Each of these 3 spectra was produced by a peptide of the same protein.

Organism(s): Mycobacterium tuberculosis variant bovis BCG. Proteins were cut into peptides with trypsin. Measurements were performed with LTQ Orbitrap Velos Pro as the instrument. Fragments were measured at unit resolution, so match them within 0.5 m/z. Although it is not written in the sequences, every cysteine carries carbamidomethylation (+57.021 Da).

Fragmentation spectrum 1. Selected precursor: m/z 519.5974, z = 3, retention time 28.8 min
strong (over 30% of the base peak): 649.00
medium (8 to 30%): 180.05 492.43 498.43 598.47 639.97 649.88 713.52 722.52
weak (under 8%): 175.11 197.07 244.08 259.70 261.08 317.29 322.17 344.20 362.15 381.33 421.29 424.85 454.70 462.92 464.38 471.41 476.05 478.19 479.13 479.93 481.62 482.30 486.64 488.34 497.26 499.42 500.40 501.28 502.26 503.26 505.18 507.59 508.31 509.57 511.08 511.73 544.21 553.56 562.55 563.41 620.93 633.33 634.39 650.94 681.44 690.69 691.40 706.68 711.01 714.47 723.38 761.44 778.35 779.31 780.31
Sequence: LM[Oxidation]TAEFSKDPVFR
Estimated confidence: high, 99%
Peak labels:
649.00 → y11 2+
722.52 → y12 2+
498.43 → y8 2+
713.52 → y12-H2O 2+
639.97 → y11-H2O 2+
598.47 → y10 2+
633.33 → y5
261.08 → b2
501.28 → y4-NH3
761.44 → y6
634.39 → y5 13C

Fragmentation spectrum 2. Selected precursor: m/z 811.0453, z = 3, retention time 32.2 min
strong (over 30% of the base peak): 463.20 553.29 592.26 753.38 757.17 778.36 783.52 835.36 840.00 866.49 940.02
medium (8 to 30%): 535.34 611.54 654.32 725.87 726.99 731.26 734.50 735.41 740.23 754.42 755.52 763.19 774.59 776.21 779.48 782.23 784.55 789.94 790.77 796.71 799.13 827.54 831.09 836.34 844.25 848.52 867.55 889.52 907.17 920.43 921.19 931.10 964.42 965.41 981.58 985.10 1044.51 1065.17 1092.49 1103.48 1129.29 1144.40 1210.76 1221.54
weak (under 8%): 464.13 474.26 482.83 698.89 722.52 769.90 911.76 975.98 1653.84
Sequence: GSPPTITVIDTQEGAEGWECQR
Estimated confidence: high, 99%
Peak labels:
783.52 → y13 2+
835.36 → y6
592.26 → y4
866.49 → b9
840.00 → y14 2+
940.02 → y16 2+
778.36 → y5
553.29 → b6
753.38 → b8
463.20 → y3
799.13 → b16 2+
964.42 → y7
848.52 → b9-H2O
889.52 → y15 2+
836.34 → y6 13C
1129.29 → b21 2+
867.55 → b9 13C
654.32 → b7
734.50 → b15 2+
985.10 → b19 2+
754.42 → b8 13C
920.43 → b18 2+
789.94 → b16-H2O 2+
1092.49 → y9
981.58 → b10
965.41 → y7 13C
827.54 → b17 2+
931.10 → y16-H2O 2+
1065.17 → b20 2+
1144.40 → y20 2+
1210.76 → b12
779.48 → y5 13C
1221.54 → y10
535.34 → b6-H2O
975.98 → b19-H2O 2+
1653.84 → b17
698.89 → b14 2+
482.83 → y7 2+
464.13 → y3 13C

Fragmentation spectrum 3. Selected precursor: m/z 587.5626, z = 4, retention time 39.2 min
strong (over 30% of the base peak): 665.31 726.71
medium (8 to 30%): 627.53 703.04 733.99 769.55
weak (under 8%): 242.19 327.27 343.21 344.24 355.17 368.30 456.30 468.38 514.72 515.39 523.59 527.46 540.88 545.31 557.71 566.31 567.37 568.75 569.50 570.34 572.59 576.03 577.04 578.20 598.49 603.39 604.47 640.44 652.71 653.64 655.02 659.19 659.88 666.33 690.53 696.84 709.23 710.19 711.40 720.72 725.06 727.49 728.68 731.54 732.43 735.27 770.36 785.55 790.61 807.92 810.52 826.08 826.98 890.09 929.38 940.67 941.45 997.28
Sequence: AVAIITQIASALDAAHADGVM[Oxidation]HR
Estimated confidence: high, 98%
Peak labels:
726.71 → y21 3+
665.31 → y19 3+
703.04 → y20 3+
769.55 → y15 2+
733.99 → y14 2+
627.53 → y18 3+
826.08 → y16 2+
577.04 → b12 2+
655.02 → y12 2+
569.50 → b6
690.53 → y13 2+
890.09 → y17 2+
997.28 → y19 2+
355.17 → b4
242.19 → b3
570.34 → b6 13C
468.38 → b5

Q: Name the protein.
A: Serine/threonine-protein kinase PknH (pknH, P9WI71).

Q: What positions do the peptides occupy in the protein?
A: LMTAEFSKDPVFR (46-58), AVAIITQIASALDAAHADGVMHR (116-138), GSPPTITVIDTQEGAEGWECQR (568-589).

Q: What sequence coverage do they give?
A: Covered residues: 58/626 (9%).